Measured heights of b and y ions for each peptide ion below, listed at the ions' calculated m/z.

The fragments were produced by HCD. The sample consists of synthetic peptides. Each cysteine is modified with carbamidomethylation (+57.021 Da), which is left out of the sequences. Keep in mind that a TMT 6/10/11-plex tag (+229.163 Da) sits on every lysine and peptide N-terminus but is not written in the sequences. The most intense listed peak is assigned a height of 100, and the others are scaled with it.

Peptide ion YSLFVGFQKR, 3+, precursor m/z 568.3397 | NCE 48
```text
175.1190 65 "y_1",
266.6920 3 "y_2++",
330.7213 1 "y_3++",
393.2336 46 "b_1",
404.2556 2 "y_4++",
432.7663 5 "y_5++",
480.2656 100 "b_2",
482.3005 4 "y_6++",
532.3768 4 "y_2",
555.8347 5 "y_7++",
593.3496 84 "b_3",
612.3767 3 "y_8++",
655.8928 7 "y_9++",
660.4354 2 "y_3",
740.4180 41 "b_4",
807.5038 6 "y_4",
839.4865 8 "b_5",
864.5253 14 "y_5",
896.5079 10 "b_6",
963.5937 8 "y_6",
1043.5763 1 "b_7",
1110.6621 8 "y_7",
1223.7462 2 "y_8",
1310.7782 3 "y_9"
```

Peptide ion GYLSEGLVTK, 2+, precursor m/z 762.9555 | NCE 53
```text
287.1917 100 "b_1",
376.2757 20 "y_1",
450.2550 69 "b_2",
477.3234 15 "y_2",
563.3391 24 "b_3",
576.3918 4 "y_3",
650.3711 14 "b_4",
689.4759 1 "y_4",
746.4974 1 "y_5",
779.4137 14 "b_5",
836.4351 20 "b_6",
949.5192 3 "b_7"
```

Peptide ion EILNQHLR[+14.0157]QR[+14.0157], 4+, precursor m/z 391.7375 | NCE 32
```text
189.1346 11 "y_1",
244.1586 2 "y_3++",
246.4892 2 "y_5+++",
300.7007 15 "y_4++",
317.1932 5 "y_2",
359.2128 100 "b_1",
369.2301 26 "y_5++",
433.2594 25 "y_6++",
472.2969 96 "b_2",
482.7743 5 "b_6++",
490.2809 69 "y_7++",
539.3163 2 "b_7++",
546.8229 10 "y_8++",
585.3809 14 "b_3",
699.4238 3 "b_4"
```

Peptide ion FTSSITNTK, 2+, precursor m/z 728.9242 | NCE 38
```text
376.2757 100 "y_1",
377.2386 86 "b_1",
477.3234 46 "y_2",
478.2863 39 "b_2",
565.3184 32 "b_3",
591.3663 39 "y_3",
652.3503 61 "b_4",
692.4140 68 "y_4",
765.4344 36 "b_5",
805.4981 14 "y_5",
866.4821 21 "b_6",
892.5301 18 "y_6",
979.5621 21 "y_7",
980.5250 21 "b_7",
1080.6099 29 "y_8"
```

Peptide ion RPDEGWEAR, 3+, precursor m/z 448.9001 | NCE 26
```text
175.1190 10 "y_1",
193.6393 2 "b_1++",
246.1561 51 "y_2",
299.6791 52 "b_3++",
364.2004 9 "b_4++",
375.1987 7 "y_3",
392.7112 2 "b_5++",
485.7508 10 "b_6++",
550.2722 100 "b_7++",
561.2780 3 "y_4",
585.7907 17 "b_8++",
618.2994 10 "y_5",
747.3420 21 "y_6",
959.4218 1 "y_8"
```

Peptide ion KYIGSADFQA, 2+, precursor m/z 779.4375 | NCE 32
```text
218.1135 7 "y_2",
365.1819 2 "y_3",
504.3181 9 "b_5++",
539.8367 7 "b_6++",
587.4281 7 "b_1",
597.3502 100 "b_7++",
670.8843 16 "b_8++",
734.9136 14 "b_9++",
750.4915 4 "b_2",
863.5755 2 "b_3",
920.5970 1 "b_4",
1007.6290 2 "b_5",
1078.6661 1 "b_6",
1193.6930 8 "b_7",
1340.7615 2 "b_8"
```

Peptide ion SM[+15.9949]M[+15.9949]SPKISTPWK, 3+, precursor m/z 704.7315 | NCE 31
```text
317.2022 9 "b_1",
330.2076 8 "y_3++",
376.2757 22 "y_1",
380.7314 2 "y_4++",
464.2376 4 "b_2",
562.3550 8 "y_2",
576.8115 14 "b_6++",
611.2730 2 "b_3",
633.3535 25 "b_7++",
659.4078 100 "y_3",
676.8696 17 "b_8++",
707.9448 67 "y_8++",
727.3934 43 "b_9++",
751.4608 27 "y_9++",
760.4555 23 "y_4",
824.9785 9 "y_10++",
847.4875 36 "y_5",
868.9594 7 "b_11++",
898.4962 4 "y_11++",
960.5716 19 "y_6"
```

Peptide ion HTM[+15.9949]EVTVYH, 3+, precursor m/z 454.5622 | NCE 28
```text
156.0768 100 "y_1",
184.1182 4 "b_1++",
234.6420 14 "b_2++",
260.1317 1 "y_4++",
308.1597 29 "b_3++",
309.6659 1 "y_5++",
319.1401 40 "y_2",
367.2291 24 "b_1",
372.6810 57 "b_4++",
418.2085 11 "y_3",
422.2152 25 "b_5++",
447.7049 5 "y_7++",
468.2768 32 "b_2",
472.7391 28 "b_6++",
498.2288 2 "y_8++",
519.2562 48 "y_4",
522.2733 5 "b_7++",
603.8049 5 "b_8++",
615.3122 6 "b_3",
618.3246 22 "y_5",
744.3548 15 "b_4",
747.3672 23 "y_6",
843.4232 5 "b_5",
894.4026 3 "y_7",
944.4709 9 "b_6",
1043.5393 7 "b_7"
```

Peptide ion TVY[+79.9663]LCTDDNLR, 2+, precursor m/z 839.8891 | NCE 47
```text
175.1190 100 "y_1",
288.2030 21 "y_2",
331.2179 66 "b_1",
402.2459 73 "y_3",
430.2863 55 "b_2",
517.2729 44 "y_4",
632.2998 7 "y_5",
673.3160 35 "b_3",
733.3475 7 "y_6",
786.4000 11 "b_4",
893.3782 7 "y_7"
```

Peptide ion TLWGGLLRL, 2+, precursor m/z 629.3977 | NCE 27
```text
132.1019 3 "y_1",
288.2030 6 "y_2",
331.2179 47 "b_1",
401.2871 3 "y_3",
444.3019 34 "b_2",
563.8503 100 "b_8++",
571.3926 5 "y_5",
687.4027 7 "b_4",
744.4242 17 "b_5",
814.4934 25 "y_7",
857.5082 30 "b_6",
927.5775 14 "y_8",
970.5923 10 "b_7"
```

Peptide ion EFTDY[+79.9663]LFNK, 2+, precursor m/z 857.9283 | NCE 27
```text
359.2128 79 "b_1",
376.2757 75 "y_1",
490.3187 29 "y_2",
506.2812 51 "b_2",
607.3289 24 "b_3",
637.3871 28 "y_3",
722.3558 100 "b_4",
750.4711 14 "y_4",
993.5008 61 "y_5",
1078.4696 17 "b_6",
1108.5277 15 "y_6",
1209.5754 21 "y_7",
1225.5380 17 "b_7",
1356.6438 24 "y_8"
```